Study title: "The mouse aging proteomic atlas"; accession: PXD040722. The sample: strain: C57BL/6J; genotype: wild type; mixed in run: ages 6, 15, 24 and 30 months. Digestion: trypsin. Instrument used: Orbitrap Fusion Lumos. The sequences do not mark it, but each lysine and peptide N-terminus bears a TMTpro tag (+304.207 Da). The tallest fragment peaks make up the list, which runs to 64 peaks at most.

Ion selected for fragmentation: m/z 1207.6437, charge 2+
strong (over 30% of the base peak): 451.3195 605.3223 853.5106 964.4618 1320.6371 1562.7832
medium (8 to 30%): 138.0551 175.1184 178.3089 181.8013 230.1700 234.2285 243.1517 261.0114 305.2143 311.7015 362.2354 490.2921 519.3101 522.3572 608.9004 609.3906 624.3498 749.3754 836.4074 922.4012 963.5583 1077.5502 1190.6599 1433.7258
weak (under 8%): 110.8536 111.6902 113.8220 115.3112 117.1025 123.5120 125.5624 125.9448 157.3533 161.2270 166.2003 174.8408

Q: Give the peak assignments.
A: 853.5106 = y5 | 451.3195 = y1 | 605.3223 = b3 | 964.4618 = b7 | 1320.6371 = b10 | 609.3906 = y3 | 305.2143 = intact tag | 522.3572 = y2 | 1077.5502 = b8 | 1433.7258 = b11 | 749.3754 = b5 | 490.2921 = b2 | 362.2354 = b1 | 836.4074 = b6 | 963.5583 = y6-H2O

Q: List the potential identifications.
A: GQDGSSQIENIQPFSAK [0.99]

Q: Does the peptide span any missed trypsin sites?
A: None present.

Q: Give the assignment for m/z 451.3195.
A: m/z 451.3195 is assigned as y1, that is, the last residue (K), charge 1+.